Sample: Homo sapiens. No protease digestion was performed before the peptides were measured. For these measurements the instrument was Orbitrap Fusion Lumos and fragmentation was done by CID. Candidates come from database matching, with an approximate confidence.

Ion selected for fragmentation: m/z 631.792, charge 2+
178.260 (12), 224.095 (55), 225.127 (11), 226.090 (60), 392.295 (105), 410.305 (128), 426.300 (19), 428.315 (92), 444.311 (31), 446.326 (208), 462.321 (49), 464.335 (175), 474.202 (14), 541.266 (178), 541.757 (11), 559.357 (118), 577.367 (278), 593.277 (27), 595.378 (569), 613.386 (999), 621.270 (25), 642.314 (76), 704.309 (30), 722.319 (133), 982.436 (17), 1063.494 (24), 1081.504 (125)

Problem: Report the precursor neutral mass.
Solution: (m/z − 1.00728) × 2 = 1261.569 Da.

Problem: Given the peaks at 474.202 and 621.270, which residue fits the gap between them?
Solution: That is a gap of 147.068, so it matches phenylalanine (F) (residue mass 147.068).

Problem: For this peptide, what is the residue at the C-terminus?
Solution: Tyrosine, Y.

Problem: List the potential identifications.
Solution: YYFFTPYVY [almost certain]

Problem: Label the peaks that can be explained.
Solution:
b3: 474.202
y4: 541.266
a4: 593.277
b4: 621.270
y5: 642.314
b5-H2O: 704.309
b5: 722.319
b7: 982.436
b8-H2O: 1063.494
b8: 1081.504

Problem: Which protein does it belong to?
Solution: Lathosterol oxidase (SC5D, O75845), residues 10 to 18.

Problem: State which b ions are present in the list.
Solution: b3, b4, b5, b7 and b8.

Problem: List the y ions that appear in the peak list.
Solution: y4 and y5.